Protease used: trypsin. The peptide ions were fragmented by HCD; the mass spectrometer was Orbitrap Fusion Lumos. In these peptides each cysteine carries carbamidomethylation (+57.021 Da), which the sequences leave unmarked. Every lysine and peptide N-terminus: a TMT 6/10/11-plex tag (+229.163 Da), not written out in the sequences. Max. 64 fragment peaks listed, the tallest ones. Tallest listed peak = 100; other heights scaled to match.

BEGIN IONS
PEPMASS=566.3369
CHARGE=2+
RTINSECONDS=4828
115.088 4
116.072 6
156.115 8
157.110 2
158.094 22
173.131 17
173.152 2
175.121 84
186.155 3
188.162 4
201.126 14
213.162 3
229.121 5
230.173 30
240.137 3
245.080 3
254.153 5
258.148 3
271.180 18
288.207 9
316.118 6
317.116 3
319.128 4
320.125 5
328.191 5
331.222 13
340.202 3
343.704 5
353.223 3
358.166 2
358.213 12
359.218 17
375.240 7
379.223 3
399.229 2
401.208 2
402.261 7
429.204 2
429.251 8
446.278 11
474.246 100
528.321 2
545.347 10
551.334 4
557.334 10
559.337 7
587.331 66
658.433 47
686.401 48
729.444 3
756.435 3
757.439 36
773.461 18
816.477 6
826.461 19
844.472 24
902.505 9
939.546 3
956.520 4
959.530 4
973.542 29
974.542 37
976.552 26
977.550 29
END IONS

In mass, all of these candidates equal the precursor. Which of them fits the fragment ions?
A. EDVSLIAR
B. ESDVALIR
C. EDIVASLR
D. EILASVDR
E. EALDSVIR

C, i.e. EDIVASLR. Looking at matched b and y ions, we get 5 for A, 5 for B, 13 for C, 3 for D and 5 for E.

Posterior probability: 99%
Assigned peaks: y1-H2O+ at 157.110, y1-NH3+ at 158.094, int SL-CO at 173.131, y1+ at 175.121, int SL at 201.126, int IV at 213.162, int DI at 229.121, tag ion at 230.173, int VAS-H2O at 240.137, int VAS at 258.148, y2-NH3+ at 271.180, y2+ at 288.207, int DIV at 328.191, a1+ at 331.222, y3-NH3+ at 358.213, b1+ at 359.218, y3+ at 375.240, int DIVA at 399.229, y4-NH3+ at 429.251, y4+ at 446.278, b2+ at 474.246, y5-NH3+ at 528.321, y5+ at 545.347, precursor-H2O++ at 557.334, a3+ at 559.337, b3+ at 587.331, y6+ at 658.433, b4+ at 686.401, a5+ at 729.444, y7-NH3+ at 756.435, b5+ at 757.439, y7+ at 773.461, a6+ at 816.477, b6-H2O+ at 826.461, b6+ at 844.472, b7-H2O+ at 939.546